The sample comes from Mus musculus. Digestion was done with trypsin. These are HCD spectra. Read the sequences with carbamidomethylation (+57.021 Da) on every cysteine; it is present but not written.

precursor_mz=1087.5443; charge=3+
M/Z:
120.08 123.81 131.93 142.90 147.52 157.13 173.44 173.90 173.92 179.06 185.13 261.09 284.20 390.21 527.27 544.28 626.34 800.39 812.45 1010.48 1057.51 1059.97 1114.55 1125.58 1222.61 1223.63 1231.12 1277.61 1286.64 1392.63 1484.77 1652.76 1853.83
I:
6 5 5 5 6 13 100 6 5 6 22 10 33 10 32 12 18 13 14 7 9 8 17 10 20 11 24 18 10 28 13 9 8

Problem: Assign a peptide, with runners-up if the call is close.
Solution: ALVMEQQPNGLLSVQFIDYGNMSVVHTNR
Certainty: almost certain

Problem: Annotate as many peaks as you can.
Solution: 390.21 -> y(3); 527.27 -> y(4); 626.34 -> y(5); 812.45 -> y(7); 1057.51 -> y(9); 1114.55 -> y(10); 1277.61 -> y(11); 1392.63 -> y(12); 1652.76 -> y(14); 1125.58 -> y(20)(2+); 1231.12 -> y(22)(2+); 185.13 -> b(2); 284.20 -> b(3); 544.28 -> b(5); 800.39 -> b(7); 1222.61 -> y(22)-NH3(2+); 1286.64 -> y(23)-NH3(2+); 157.13 -> a(2); 261.09 -> int ME; 120.08 -> imm(F)